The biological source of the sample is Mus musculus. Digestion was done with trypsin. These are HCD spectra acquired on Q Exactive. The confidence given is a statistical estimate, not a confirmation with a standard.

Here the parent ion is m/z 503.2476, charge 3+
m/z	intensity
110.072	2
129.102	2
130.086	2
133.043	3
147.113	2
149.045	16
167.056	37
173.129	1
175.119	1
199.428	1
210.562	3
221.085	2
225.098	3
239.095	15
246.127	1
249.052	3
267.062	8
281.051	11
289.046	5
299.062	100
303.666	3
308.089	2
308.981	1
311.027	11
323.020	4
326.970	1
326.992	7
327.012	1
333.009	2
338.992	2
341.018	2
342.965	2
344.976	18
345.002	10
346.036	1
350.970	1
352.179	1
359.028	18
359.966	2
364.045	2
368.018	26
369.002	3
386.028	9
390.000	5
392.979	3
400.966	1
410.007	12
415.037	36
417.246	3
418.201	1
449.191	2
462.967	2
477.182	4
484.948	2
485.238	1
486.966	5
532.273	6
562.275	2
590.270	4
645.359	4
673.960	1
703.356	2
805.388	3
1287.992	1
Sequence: SHDHLLC(+57.02)LDGGGVK
Reliability: fairly confident, 90%
Calculated mass: 1506.7249 Da
Matched intensity: 13%
Protein: 85/88 kDa calcium-independent phospholipase A2 (Pla2g6, P97819)
Species: Mus musculus
Residues the ladder does not order: S1-H2, D3-H4, G10-V13
Labelled peaks: b4^2 239.095, y6 532.273, b4 477.182, y7 645.359, b5 590.270, y8 805.388, y5 417.246, Imm-C(cam) 133.043, b2 225.098, y1-H2O 129.102, b6 703.356, y1-NH3 130.086, a5 562.275, Imm-H 110.072, a4 449.191, y1 147.113, b6^2 352.179